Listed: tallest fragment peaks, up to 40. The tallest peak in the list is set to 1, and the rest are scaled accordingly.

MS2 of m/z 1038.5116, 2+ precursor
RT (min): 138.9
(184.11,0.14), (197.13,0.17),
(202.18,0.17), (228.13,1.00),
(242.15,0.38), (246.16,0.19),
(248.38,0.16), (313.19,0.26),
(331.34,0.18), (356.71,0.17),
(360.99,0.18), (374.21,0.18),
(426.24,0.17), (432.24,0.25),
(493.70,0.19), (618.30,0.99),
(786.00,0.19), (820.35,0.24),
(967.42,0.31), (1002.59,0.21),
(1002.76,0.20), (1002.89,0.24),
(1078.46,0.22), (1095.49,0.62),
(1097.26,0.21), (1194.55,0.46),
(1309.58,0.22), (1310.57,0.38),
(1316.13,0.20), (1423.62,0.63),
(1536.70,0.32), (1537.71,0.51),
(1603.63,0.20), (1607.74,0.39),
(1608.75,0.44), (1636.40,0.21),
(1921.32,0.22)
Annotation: b(2) 228.13 | int(QL) 242.15 | y(2) 246.16 | int(LQA) 313.19 | y(3) 432.24 | y(5) 618.30 | y(7) 820.35 | y(8) 967.42 | y(9)-NH3 1078.46 | y(9) 1095.49 | y(10) 1194.55 | y(11) 1309.58 | y(12) 1423.62 | y(13) 1536.70 | y(13) isotope 1537.71 | y(14) 1607.74 | y(14) isotope 1608.75
Peptide call: VQLQALNDVQFSDGEWAR - 99%
Modifications: none | Molecular formula: C91H138N26O30 | Calculated mass: 2075.0072 Da | Explained intensity: 65% | Species: Chlorobaculum tepidum | Observed mass: 2075.009 Da | Order not fixed by the main ion series: V1-Q2, L3-Q4, S12-D13, G14-E15, A17-R18

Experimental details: The sample originates from Chlorobaculum tepidum TLS. Lysis in S-TRAP buffer, TCEP/IAA, S-TRAP digestion, C18 desalting; nanoLC (C18, 45 min gradient for globules, 180 min for cells) on Orbitrap Fusion Lumos, DDA, HCD. The sample: material: whole cell lysate; time: 40 hours post incubation. Digestion was done with trypsin. Fragmentation mode: HCD.